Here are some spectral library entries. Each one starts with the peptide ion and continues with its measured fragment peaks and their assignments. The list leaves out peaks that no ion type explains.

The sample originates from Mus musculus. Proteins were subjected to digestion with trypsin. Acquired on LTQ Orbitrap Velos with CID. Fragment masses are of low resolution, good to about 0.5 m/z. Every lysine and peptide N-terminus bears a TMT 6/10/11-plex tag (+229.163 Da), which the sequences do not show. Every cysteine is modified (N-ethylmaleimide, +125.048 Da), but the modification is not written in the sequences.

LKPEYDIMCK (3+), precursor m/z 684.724
343.20	26	b1
350.80	77	b2^2
376.30	27	y1
463.93	203	b4^2
482.28	47	y5^2
545.48	67	b5^2
603.01	999	b6^2
604.32	134	y2
605.34	28	y2 isotope
620.21	148	y7-NH3^2
659.52	157	b7^2
672.53	42	a2
700.50	32	b2
724.90	89	b8^2
735.37	145	y3
736.35	26	y3 isotope
848.41	332	y4
849.41	63	y4 isotope
855.37	91	y9^2
963.44	60	y5
1126.51	83	y6
1127.45	22	y6 isotope
1204.72	28	b6
1352.57	69	y8
1353.57	26	y8 isotope
Conf.: 0.99

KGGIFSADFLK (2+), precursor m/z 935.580
376.27	172	y1
489.36	45	y2
559.48	41	a1
587.43	171	b1
617.99	191	b8^2
636.42	623	y3
637.31	123	y3 isotope
691.34	55	b9^2
701.49	55	b3
751.52	98	y4
786.59	68	a4
814.58	80	b4
822.35	90	y5
909.50	142	y6
926.61	121	parent-H2O^2
961.56	138	b5
1048.69	60	b6
1056.51	104	y7
1057.51	35	y7 isotope
1119.62	67	b7
1226.61	41	y9
1234.63	999	b8
1235.63	227	b8 isotope
1283.64	343	y10
1284.63	80	y10 isotope
1381.69	123	b9
1466.76	37	a10
1494.71	185	b10
1495.65	53	b10 isotope
Conf.: 0.99

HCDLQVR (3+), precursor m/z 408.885
175.15	65	y1
184.16	67	b1^2
274.20	169	y2
298.17	83	b2^2
355.74	999	b3^2
367.25	426	b1
368.24	38	b1 isotope
402.23	391	y3
403.06	414	parent-H2O^3
429.76	194	y6^2
476.33	153	b5^2
515.34	350	y4
516.40	45	y4 isotope
630.36	148	y5
710.29	157	b3
823.35	35	b4
858.39	35	y6
Conf.: 0.99

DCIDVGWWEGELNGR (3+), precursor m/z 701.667
346.23	202	y3
459.37	250	y4
480.76	174	y8^2
572.30	340	b7^2
602.29	182	y10^2
645.31	949	y6
646.41	178	y6 isotope
651.83	328	y11^2
665.26	567	b8^2
686.24	208	b3
729.61	355	b9^2
758.49	191	b10^2
774.39	495	y7
801.32	166	b4
822.92	236	b11^2
879.38	227	b12^2
900.40	334	b5
901.43	118	b5 isotope
957.31	563	b6
958.44	115	b6 isotope
960.39	360	y8
961.35	117	y8 isotope
1143.48	999	b7
1144.52	275	b7 isotope
Conf.: 0.99